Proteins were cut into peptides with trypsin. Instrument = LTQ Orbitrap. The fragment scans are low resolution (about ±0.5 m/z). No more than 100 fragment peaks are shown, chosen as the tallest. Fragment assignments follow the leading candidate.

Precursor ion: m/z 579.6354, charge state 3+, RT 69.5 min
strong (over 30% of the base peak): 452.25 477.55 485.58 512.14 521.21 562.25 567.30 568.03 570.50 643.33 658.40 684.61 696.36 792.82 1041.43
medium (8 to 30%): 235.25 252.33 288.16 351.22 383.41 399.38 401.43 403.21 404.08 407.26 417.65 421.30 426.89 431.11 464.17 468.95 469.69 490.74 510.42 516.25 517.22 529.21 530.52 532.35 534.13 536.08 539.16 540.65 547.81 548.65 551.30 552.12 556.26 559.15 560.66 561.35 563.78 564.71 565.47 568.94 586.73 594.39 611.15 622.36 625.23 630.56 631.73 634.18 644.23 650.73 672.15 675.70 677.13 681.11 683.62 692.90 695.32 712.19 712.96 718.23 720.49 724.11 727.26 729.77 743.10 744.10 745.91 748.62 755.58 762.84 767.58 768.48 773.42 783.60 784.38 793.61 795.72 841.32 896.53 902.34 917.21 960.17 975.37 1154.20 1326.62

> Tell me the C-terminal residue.
Lysine (K).

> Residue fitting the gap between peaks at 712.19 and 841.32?
Between the peaks lies a gap of 129.13, matching glutamate (E), for which the residue mass is 129.04.

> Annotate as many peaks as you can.
351.22 y3; 421.30 b8^2+; 452.25 y4; 485.58 b9^2+; 512.14 b5; 521.21 b10^2+; 565.47 y5; 586.73 b11^2+; 643.33 b12^2+; 696.36 y6; 712.19 b7; 767.58 y7; 768.48 y7 M+1; 792.82 b15^2+; 841.32 b8; 896.53 y8; 1041.43 b10

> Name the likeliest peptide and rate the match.
SETHGSLEEAMLTVVK(+6)
Certainty: 99%

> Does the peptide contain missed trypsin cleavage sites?
It has none.

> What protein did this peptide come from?
Annexin A8 (Anxa8, O35640), residues 234 to 249.

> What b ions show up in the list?
b5, b7, b8, b9, b10, b11, b12 and b15.

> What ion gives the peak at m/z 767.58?
The annotation at m/z 767.58 is y7, which stands for the last 7 residues (AMLTVVK), charge 1+.